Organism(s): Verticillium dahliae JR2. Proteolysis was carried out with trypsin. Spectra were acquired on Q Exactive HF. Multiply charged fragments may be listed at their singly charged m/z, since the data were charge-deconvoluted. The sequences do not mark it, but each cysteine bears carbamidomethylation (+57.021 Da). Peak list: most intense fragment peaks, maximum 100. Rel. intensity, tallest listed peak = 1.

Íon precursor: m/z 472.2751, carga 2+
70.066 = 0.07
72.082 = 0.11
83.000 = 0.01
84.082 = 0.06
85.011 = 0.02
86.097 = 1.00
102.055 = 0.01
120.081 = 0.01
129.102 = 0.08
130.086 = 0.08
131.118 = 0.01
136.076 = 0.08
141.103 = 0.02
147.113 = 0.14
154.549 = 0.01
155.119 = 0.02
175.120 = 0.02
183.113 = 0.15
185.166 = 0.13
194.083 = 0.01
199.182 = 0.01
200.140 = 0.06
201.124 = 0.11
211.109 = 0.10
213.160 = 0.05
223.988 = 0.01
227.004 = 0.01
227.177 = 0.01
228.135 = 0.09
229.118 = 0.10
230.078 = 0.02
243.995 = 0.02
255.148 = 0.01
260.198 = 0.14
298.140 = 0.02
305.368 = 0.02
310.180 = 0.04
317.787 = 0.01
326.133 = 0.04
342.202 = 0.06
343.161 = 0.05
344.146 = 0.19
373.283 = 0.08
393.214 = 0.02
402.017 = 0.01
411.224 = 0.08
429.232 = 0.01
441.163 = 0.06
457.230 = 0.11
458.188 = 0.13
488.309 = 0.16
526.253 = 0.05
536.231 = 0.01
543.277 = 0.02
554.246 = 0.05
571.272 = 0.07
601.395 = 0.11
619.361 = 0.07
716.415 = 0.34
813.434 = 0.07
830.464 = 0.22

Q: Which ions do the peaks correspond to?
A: {"y1": 147.113, "y2": 260.198, "y3": 373.283, "y4": 488.309, "y5": 601.395, "y6": 716.415, "y7": 830.464, "b2": 228.135, "b3": 343.161, "b5": 571.272, "y1-H2O": 129.102, "y1-NH3": 130.086, "y7-NH3": 813.434, "b2-NH3": 211.109, "b3-NH3": 326.133, "b5-NH3": 554.246, "a2": 200.140, "a5": 543.277, "internal LI-CO": 199.182, "internal DI-CO": 201.124, "internal LI": 227.177, "internal DI": 229.118, "internal ND": 230.078, "internal IDL": 342.202, "internal DID": 344.146, "internal DIDL": 457.230, "internal NDID": 458.188, "Imm-K-NH3": 84.082, "Imm-L/I": 86.097}

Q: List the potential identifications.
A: LNDIDLIK
How sure: 0.99